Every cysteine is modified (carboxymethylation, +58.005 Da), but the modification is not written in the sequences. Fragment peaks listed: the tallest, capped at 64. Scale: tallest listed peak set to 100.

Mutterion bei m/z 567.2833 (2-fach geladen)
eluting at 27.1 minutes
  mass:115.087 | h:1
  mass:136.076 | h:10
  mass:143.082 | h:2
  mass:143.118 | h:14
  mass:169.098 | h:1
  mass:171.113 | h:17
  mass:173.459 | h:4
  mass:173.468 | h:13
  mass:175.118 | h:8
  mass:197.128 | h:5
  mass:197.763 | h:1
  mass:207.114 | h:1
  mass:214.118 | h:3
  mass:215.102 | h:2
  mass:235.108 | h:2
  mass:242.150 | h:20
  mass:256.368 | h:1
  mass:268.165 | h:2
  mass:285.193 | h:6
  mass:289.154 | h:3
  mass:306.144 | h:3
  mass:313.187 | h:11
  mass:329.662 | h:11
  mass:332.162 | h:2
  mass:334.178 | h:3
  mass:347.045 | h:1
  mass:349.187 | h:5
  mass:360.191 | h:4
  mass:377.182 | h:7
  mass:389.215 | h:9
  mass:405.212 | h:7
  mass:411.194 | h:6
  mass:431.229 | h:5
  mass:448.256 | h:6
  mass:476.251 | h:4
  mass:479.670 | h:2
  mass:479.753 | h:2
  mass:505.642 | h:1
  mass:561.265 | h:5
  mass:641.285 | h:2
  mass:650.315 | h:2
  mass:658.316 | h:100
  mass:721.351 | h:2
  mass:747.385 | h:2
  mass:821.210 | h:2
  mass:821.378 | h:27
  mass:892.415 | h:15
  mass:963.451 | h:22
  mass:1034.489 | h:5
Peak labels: 175.118 (y1 +R), 389.215 (y3 +VD), 561.265 (y5 +GD), 658.316 (y6 +P), 329.662 (y6++), 821.378 (y7 +Y), 411.194 (y7++), 892.415 (y8 +A), 963.451 (y9 +A), 1034.489 (y10 +A), 171.113 (b2 +VA), 242.150 (b3 +A), 313.187 (b4 +A), 476.251 (b5 +Y), 641.285 (y6-NH3), 143.118 (a2), 285.193 (a4), 448.256 (a5), 115.087 (AA-CO internal), 143.082 (AA internal), 207.114 (AY-CO internal), 214.118 (AAA internal), 215.102 (DV internal), 235.108 (AY internal), 306.144 (AAY internal), 332.162 (AYP internal), 377.182 (AAAY internal), 136.076 (immonium Y)
Candidate peptides:
  VAAAYPGDVDR 0.99
PTMs: none; Molecular formula: C49H76N14O17; Precursor mass error: +0.7 ppm; Bonds covered: 8 of 10

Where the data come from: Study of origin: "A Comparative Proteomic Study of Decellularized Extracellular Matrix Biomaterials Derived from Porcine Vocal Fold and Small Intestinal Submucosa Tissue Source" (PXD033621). In terms of species, the sample is from Sus scrofa. Conditions of this sample: material: vocal fold; treatment: native (not decellularized). Enzyme: trypsin. Spectra from Orbitrap Fusion.